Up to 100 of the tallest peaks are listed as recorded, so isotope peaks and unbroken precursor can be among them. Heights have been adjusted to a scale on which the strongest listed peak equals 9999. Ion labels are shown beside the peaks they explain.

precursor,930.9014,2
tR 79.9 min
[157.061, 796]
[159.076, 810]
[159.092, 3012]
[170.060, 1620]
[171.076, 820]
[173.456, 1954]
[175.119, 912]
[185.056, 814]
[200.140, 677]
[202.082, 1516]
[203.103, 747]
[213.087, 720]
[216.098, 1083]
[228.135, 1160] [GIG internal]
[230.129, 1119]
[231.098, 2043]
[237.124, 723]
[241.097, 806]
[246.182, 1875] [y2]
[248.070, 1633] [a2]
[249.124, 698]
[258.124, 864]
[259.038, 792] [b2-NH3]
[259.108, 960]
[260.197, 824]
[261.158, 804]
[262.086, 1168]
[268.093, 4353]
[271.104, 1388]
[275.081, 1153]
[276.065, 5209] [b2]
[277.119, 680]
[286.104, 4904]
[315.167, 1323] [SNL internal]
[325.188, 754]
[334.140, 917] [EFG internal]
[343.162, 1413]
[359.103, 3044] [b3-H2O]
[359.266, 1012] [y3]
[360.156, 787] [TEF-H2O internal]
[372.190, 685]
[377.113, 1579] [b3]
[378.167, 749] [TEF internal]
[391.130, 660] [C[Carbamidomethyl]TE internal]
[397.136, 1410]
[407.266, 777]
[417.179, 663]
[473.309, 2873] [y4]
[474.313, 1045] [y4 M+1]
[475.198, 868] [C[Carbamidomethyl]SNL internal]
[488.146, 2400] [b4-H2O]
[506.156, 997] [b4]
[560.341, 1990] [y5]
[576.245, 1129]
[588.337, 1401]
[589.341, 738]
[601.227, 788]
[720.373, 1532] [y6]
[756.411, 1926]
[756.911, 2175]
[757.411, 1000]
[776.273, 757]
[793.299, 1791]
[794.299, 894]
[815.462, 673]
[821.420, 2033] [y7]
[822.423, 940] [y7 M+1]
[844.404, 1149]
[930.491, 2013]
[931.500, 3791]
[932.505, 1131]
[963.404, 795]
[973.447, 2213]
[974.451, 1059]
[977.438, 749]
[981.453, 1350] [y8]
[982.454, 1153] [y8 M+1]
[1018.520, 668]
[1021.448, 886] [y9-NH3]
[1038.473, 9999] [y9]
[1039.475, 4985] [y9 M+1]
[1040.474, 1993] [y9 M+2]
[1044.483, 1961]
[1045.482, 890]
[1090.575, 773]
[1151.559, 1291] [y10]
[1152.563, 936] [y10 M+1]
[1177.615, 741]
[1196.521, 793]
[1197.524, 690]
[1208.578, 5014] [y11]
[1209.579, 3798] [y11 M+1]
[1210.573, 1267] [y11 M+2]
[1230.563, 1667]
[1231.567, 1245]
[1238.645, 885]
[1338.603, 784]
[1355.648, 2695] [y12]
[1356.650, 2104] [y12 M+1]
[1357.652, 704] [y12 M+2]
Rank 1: N[Deamidated]C[Carbamidomethyl]TEFGIGC[Carbamidomethyl]TC[Carbamidomethyl]SNLVK
Confidence: 0.99
Share of listed intensity explained: 48% | Bond coverage: 13 of 15 | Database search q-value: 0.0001

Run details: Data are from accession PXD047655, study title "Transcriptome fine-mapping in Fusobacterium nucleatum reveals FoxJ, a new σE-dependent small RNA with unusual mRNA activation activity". Species: Fusobacterium nucleatum subsp. nucleatum ATCC 23726. Sample conditions: strain: ATCC 23726; material: cells; genome: NZ_CP028109.1. Proteolytic enzyme: trypsin. Fragmentation: HCD; instrument: Orbitrap Fusion.